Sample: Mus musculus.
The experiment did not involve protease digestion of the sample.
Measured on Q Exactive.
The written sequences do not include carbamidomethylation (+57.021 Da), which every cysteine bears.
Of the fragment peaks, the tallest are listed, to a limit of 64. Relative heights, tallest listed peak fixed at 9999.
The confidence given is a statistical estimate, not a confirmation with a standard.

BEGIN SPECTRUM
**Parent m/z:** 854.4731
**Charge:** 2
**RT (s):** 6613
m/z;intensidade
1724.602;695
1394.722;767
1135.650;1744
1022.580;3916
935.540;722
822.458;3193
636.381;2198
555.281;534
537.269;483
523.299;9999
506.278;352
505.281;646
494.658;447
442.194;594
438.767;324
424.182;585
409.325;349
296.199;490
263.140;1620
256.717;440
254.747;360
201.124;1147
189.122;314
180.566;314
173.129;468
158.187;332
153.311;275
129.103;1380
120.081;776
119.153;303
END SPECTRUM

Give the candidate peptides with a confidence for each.
- LSLDGSLSLWLPPGPR (confidence 0.99)

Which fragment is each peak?
- y(5), 523.299
- y(9), 1022.580
- y(7), 822.458
- y(6), 636.381
- y(10), 1135.650
- b(2), 201.124
- y(13), 1394.722
- y(8), 935.540
- b(6)-H2O, 555.281
- b(3)-H2O, 296.199
- a(2), 173.129
- y(5)-NH3, 506.278

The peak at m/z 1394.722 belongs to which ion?
m/z 1394.722 is labelled y(13), which refers to the last 13 residues (DGSLSLWLPPGPR), charge 1+.

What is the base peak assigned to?
At m/z 523.299: y(5), corresponding to the last 5 residues (PPGPR), charge 1+.

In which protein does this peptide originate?
Secretin (Sct, Q08535), residues 102 to 117.